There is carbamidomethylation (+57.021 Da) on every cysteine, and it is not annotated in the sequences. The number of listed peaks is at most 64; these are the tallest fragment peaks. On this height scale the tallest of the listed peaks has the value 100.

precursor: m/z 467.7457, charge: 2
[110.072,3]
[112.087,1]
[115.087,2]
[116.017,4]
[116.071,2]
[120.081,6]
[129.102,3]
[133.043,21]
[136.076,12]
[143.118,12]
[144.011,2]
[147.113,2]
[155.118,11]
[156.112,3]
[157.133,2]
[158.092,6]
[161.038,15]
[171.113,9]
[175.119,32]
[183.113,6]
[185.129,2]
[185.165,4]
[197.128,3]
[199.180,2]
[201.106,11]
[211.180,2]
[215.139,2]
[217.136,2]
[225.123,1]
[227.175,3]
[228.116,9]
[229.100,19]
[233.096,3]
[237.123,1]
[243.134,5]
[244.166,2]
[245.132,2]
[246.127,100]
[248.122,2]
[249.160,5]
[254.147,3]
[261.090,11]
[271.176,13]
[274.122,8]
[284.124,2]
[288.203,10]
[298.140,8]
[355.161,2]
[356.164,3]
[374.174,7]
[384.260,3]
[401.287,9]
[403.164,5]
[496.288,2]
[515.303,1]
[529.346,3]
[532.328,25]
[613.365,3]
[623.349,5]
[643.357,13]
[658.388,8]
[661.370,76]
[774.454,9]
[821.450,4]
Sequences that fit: {"CIEMILR": 0.99}
Modified residues: only the fixed ones; Bonds covered: 6 of 6; Organism: Spodoptera frugiperda
Annotation:
- 175.12: y1 +R
- 288.20: y2 +L
- 401.29: y3 +I
- 532.33: y4 +M
- 661.37: y5 +E
- 774.45: y6 +I
- 274.12: b2 +CI
- 403.16: b3 +E
- 158.09: y1-NH3
- 271.18: y2-NH3
- 384.26: y3-NH3
- 515.30: y4-NH3
- 643.36: y5-H2O
- 133.04: a1
- 246.13: a2
- 199.18: IL-CO internal
- 215.14: IE-CO internal
- 217.14: MI-CO internal
- 225.12: IE-H2O internal
- 227.18: IL internal
- 233.10: EM-CO internal
- 243.13: IE internal
- 245.13: MI internal
- 261.09: EM internal
- 356.16: IEM-H2O internal
- 374.17: IEM internal
- 112.09: immonium R-NH3

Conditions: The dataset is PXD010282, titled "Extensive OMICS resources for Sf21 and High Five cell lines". Species in the dataset: Spodoptera frugiperda and Trichoplusia ni. Protease for the digest: trypsin. Fragment m/z values are singly charged equivalents where a charge could be assigned, and as recorded otherwise.